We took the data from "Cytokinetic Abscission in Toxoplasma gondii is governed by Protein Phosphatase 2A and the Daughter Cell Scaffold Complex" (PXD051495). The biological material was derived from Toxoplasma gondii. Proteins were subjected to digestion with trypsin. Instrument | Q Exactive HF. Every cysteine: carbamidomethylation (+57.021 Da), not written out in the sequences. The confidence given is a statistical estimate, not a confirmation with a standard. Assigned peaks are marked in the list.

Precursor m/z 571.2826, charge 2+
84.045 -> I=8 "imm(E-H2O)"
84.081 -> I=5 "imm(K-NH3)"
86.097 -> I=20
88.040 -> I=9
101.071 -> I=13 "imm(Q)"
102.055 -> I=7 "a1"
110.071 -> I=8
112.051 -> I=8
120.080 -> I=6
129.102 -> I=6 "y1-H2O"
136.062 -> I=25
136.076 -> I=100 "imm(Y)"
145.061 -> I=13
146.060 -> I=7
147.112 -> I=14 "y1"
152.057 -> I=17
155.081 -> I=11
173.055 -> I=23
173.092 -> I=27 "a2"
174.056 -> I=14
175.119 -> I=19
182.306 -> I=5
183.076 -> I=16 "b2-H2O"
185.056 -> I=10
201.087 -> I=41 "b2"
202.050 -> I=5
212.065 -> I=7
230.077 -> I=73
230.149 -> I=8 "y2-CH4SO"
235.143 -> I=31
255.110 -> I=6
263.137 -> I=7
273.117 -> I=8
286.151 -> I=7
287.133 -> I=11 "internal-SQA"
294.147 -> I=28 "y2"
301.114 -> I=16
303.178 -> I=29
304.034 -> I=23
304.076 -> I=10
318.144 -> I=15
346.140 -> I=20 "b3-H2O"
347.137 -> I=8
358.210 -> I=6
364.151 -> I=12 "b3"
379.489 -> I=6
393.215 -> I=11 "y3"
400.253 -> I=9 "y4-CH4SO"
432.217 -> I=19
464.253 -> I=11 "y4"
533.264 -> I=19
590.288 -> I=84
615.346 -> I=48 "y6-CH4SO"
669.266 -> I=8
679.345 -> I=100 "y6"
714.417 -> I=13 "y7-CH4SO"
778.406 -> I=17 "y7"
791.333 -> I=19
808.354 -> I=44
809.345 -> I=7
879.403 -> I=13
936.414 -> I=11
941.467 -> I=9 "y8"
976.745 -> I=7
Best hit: EAYVSQAVM[Oxidation]K
Match confidence: confident
Mods: oxidation on M9
Explained intensity: 44%
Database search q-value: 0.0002
Precursor neutral mass: 1140.551 Da
Order taken from the database: E1-A2, S5-Q6